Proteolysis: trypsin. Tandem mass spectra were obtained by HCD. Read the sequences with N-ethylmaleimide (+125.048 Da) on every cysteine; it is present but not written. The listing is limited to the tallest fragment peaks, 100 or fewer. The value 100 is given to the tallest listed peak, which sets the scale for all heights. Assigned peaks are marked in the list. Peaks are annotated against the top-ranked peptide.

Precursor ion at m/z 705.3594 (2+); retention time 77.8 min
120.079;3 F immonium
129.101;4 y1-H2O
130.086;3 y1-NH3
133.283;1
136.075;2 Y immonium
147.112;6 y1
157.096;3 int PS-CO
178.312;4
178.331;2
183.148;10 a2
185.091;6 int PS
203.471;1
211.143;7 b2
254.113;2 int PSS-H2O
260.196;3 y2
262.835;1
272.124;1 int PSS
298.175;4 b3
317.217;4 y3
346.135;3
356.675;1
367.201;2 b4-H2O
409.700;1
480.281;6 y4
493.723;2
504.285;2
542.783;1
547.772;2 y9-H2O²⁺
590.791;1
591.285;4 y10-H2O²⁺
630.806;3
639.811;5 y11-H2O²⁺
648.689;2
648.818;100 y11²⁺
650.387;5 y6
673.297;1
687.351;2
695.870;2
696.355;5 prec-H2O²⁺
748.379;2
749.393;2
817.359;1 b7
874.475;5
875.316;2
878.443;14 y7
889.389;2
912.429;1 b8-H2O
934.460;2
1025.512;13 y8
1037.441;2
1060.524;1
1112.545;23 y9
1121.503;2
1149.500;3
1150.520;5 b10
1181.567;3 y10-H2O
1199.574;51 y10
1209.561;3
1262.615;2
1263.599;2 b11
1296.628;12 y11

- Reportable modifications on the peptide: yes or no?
  No reportable modification.

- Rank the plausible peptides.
  LPSSFCGIYGLK
Confidence: confident, 99%

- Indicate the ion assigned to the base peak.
  The ion at m/z 648.818 is y11²⁺, corresponding to the last 11 residues (PSSFCGIYGLK), charge 2+.

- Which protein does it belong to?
  Glutamyl-tRNA(Gln) amidotransferase subunit A, mitochondrial (FGENESH: predicted gene_2.644, A0A0K3C7D5, Rhodotorula toruloides), residues 177 to 188 (shared; other genes: 1).